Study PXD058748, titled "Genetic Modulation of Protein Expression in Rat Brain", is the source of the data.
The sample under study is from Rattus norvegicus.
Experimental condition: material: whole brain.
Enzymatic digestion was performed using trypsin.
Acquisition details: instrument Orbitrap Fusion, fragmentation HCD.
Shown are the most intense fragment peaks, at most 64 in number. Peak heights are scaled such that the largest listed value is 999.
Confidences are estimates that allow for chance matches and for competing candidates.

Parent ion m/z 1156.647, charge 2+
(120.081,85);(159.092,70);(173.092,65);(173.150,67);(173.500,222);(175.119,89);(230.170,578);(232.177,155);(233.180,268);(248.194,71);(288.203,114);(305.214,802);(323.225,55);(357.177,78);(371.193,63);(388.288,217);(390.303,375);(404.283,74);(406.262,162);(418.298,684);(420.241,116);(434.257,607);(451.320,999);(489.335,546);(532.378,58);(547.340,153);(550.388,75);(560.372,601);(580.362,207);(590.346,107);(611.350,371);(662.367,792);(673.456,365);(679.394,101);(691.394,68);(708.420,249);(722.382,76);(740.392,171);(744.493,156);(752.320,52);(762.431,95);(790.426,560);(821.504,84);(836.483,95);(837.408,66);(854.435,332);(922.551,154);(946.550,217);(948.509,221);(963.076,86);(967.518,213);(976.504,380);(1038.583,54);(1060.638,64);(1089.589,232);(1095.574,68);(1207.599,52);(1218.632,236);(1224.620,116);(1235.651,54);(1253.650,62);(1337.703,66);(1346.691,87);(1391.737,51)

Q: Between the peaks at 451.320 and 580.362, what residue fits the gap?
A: Spacing 129.042 -> glutamate (E), residue mass 129.043.

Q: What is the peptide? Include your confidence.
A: (tmtpro)-LAALASDLSEDTLQEK(tmtpro) (secure, 99%)

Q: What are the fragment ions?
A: 451.32: y1+ | 305.21: cleaved tag | 418.30: b1+ | 560.37: b3+ | 489.34: b2+ | 390.30: a1+ | 673.46: b4+ | 708.42: y3+ | 946.55: b7+ | 580.36: y2+ | 744.49: b5+ | 922.55: y5+ | 821.50: y4+ | 691.39: y3-NH3+ | 371.19: internal LQE | 1253.65: y8+ | 532.38: a3+ | 1235.65: y8-H2O+

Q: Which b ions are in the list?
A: b1, b2, b3, b4, b5 and b7.